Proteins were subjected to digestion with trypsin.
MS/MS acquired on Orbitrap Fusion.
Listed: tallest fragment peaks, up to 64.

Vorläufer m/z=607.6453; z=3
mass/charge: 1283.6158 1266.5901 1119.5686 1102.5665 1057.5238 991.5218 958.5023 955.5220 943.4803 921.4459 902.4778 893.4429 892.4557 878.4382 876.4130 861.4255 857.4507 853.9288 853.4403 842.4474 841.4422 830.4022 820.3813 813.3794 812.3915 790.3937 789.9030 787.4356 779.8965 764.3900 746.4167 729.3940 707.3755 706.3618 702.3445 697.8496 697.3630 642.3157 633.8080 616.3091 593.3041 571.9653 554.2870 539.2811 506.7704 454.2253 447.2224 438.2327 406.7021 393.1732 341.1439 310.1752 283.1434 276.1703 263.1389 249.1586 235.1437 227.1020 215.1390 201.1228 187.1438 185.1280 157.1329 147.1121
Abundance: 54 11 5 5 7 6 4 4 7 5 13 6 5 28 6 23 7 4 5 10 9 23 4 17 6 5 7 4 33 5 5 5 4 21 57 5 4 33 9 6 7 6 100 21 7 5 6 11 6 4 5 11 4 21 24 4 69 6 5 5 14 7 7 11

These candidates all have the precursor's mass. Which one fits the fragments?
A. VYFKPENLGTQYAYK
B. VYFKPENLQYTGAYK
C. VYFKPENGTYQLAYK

The answer is B. Matched b and y ions stand at 14 for A, 17 for B and 12 for C.

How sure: very high
Ions assigned: y1 = 147.1121, internal PE = 227.1020, a2 = 235.1437, b2 = 263.1389, internal FK = 276.1703, y2 = 310.1752, internal PEN = 341.1439, internal QYT = 393.1732, y7-H2O^2+ = 406.7021, y4 = 438.2327, internal PENL = 454.2253, y5 = 539.2811, y11-NH3^2+ = 633.8080, y11^2+ = 642.3157, y12-H2O^2+ = 697.3630, y12-NH3^2+ = 697.8496, y6 = 702.3445, y12^2+ = 706.3618, b6 = 764.3900, y13^2+ = 779.8965, y7-H2O = 812.3915, y7-NH3 = 813.3794, y7 = 830.4022, y14^2+ = 861.4255, b7 = 878.4382, y8 = 943.4803, b8 = 991.5218, y9 = 1057.5238, y11-NH3 = 1266.5901, y11 = 1283.6158